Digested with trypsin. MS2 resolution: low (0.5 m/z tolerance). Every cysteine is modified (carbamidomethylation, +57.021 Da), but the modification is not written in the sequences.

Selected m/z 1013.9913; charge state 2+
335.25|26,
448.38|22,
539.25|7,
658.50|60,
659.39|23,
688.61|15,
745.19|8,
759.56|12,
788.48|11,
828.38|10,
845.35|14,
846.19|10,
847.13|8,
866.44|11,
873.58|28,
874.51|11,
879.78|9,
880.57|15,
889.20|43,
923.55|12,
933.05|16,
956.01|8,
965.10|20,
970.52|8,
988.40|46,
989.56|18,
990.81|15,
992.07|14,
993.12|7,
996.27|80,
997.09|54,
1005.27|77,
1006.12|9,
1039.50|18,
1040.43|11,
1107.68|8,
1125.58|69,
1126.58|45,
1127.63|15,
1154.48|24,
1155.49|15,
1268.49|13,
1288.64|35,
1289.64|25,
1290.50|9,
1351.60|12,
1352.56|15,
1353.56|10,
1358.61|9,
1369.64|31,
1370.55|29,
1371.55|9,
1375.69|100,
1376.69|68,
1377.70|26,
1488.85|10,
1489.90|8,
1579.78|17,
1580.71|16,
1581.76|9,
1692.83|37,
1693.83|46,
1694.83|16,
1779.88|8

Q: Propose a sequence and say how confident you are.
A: YSSNSISYHDNTPIISTK
Est. probability: 99%

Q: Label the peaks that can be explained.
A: y_3 at 335.25; y_4 at 448.38; b_5 at 539.25; y_6 at 658.50; y_6 isotope at 659.39; y_12++ at 688.61; y_13++ at 745.19; y_7 at 759.56; y_14++ at 788.48; y_8 at 873.58; y_8 isotope at 874.51; y_16++ at 889.20; y_17-H2O++ at 923.55; y_9-H2O at 970.52; y_9 at 988.40; y_9 isotope at 989.56; p-H2O++ at 1005.27; b_9 at 1039.50; b_9 isotope at 1040.43; y_10-H2O at 1107.68; y_10 at 1125.58; y_10 isotope at 1126.58; b_10 at 1154.48; b_10 isotope at 1155.49; b_11 at 1268.49; y_11 at 1288.64; y_11 isotope at 1289.64; b_12-H2O at 1351.60; b_12-NH3 at 1352.56; b_12-NH3 isotope at 1353.56; y_12-NH3 at 1358.61; b_12 at 1369.64; b_12 isotope at 1370.55; y_12 at 1375.69; y_12 isotope at 1376.69; y_13 at 1488.85; y_13 isotope at 1489.90; b_14 at 1579.78; b_14 isotope at 1580.71; b_15 at 1692.83; b_15 isotope at 1693.83; b_16 at 1779.88

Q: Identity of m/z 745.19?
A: m/z 745.19 is labelled y_13++, which refers to the last 13 residues (ISYHDNTPIISTK), charge 2+.